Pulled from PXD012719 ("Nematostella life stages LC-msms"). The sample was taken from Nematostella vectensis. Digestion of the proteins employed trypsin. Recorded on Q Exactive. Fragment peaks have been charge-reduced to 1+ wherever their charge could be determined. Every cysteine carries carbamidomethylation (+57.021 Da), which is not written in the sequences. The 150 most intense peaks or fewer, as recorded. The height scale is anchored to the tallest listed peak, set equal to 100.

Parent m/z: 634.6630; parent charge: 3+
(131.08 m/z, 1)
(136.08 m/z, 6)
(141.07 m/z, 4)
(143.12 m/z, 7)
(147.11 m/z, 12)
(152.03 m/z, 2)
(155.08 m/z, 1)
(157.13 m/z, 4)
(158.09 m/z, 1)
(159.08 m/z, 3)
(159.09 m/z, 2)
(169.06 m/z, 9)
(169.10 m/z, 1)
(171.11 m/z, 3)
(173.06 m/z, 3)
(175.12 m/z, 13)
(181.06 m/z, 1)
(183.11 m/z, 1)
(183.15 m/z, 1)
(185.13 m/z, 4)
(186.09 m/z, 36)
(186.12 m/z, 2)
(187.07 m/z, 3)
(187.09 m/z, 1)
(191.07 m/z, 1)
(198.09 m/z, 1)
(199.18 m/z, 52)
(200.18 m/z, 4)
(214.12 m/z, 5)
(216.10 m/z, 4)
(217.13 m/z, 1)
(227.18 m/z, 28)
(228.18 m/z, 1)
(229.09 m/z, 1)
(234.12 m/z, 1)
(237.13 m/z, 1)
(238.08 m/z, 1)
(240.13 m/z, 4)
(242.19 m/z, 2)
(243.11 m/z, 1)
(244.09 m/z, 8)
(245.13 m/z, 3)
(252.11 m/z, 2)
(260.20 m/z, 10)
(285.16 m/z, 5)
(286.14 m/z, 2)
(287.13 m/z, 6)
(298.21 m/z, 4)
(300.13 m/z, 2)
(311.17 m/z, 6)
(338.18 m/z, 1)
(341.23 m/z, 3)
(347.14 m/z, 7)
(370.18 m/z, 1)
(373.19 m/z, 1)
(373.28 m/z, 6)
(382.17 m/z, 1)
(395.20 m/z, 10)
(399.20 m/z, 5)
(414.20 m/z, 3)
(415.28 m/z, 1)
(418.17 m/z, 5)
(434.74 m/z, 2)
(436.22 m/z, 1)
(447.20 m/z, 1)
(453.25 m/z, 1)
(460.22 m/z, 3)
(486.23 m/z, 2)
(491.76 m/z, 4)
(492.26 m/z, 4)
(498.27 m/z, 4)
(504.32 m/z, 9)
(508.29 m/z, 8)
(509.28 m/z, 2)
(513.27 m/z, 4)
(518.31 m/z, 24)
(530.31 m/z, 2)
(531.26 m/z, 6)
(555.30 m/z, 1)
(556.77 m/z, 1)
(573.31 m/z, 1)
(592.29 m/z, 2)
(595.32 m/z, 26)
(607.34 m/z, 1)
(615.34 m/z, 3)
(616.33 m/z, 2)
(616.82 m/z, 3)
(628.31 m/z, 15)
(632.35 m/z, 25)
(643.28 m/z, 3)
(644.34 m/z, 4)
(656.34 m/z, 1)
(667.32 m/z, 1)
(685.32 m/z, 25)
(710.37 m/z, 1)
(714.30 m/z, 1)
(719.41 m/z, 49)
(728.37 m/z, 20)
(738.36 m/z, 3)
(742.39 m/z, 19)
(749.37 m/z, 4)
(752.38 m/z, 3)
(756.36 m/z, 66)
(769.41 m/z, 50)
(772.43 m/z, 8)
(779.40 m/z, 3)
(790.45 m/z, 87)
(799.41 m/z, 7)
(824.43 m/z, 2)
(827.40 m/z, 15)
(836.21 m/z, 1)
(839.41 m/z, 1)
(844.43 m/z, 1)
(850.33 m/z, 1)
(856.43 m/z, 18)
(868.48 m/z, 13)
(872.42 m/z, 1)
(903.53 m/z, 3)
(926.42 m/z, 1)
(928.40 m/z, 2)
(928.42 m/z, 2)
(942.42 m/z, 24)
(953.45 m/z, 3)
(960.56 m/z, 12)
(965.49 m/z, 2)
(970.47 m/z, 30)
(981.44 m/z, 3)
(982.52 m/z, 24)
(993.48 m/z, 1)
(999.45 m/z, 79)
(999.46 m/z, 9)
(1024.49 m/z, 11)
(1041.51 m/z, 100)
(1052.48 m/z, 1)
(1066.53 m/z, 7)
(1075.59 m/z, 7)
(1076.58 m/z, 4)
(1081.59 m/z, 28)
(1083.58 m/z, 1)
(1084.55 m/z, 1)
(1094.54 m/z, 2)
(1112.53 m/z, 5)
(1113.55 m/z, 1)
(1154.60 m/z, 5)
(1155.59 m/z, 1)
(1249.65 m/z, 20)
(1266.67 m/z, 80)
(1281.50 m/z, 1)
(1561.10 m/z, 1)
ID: AIRGDDGAADGLASQMLLK
How sure: near certain, 99%
Modified residues: none
Elemental formula: C79H136N24O28S
Monoisotopic mass: 1900.9677 Da
Mass error: -0.3 ppm
Share of listed intensity explained: 38%
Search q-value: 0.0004
Precursor neutral mass: 1900.967 Da
Order not fixed by the main ion series: A1-I2, G4-D5, S14-Q15
Annotated peaks: 147.11: y(1) | 157.13: a(2) | 185.13: b(2) | 242.19: y(2)-H2O | 244.09: int. DGA | 260.20: y(2) | 286.14: int. DGL | 287.13: int. ASQ | 341.23: b(3) | 347.14: int. SQM | 373.19: int. QML | 373.28: y(3) | 414.20: b(9)(2+) | 418.17: int. ASQM | 460.22: int. SQML | 504.32: y(4) | 513.27: b(5) | 556.77: b(12)(2+) | 592.29: b(13)(2+) | 628.31: b(6) | 685.32: b(7) | 719.41: y(6) | 728.37: a(8) | 738.36: b(8)-H2O | 756.36: b(8) | 772.43: y(7)-H2O | 790.45: y(7) | 799.41: a(9) | 827.40: b(9) | 903.53: y(8) | 942.42: b(10) | 960.56: y(9) | 981.44: b(11)-H2O | 999.45: b(11) | 1075.59: y(10) | 1112.53: b(12)